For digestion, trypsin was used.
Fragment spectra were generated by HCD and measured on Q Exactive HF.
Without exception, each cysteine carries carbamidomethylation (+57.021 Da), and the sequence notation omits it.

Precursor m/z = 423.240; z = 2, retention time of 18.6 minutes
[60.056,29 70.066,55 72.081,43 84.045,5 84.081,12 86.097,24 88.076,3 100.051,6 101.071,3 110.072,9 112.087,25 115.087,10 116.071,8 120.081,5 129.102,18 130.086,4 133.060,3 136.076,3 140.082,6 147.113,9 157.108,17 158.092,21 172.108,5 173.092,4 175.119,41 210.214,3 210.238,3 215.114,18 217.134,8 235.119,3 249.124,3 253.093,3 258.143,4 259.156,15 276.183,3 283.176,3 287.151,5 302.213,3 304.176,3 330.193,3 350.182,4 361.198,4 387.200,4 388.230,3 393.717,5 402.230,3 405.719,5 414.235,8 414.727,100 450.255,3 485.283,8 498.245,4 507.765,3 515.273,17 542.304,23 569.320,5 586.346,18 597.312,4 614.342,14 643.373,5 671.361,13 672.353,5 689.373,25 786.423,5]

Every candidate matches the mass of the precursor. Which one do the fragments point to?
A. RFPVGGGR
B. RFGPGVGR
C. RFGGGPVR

Answer: B

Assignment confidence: 0.99
Explained peaks: y1+ 175.119, y4+ 388.230, y5+ 485.283, y6+ 542.304, y7+ 689.373, b2+ 304.176, b3+ 361.198, b5+ 515.273, b5++ 258.143, b6+ 614.342, b7+ 671.361, y1-H2O+ 157.108, y1-NH3+ 158.092, y2-NH3+ 215.114, y7-NH3+ 672.353, b2-NH3+ 287.151, b5-NH3+ 498.245, b6-NH3+ 597.312, a2+ 276.183, a6+ 586.346, prec-H2O++ 414.235, prec-NH3++ 414.727, Imm-P 70.066, Imm-V 72.081, Imm-R-NH3 112.087, Imm-F 120.081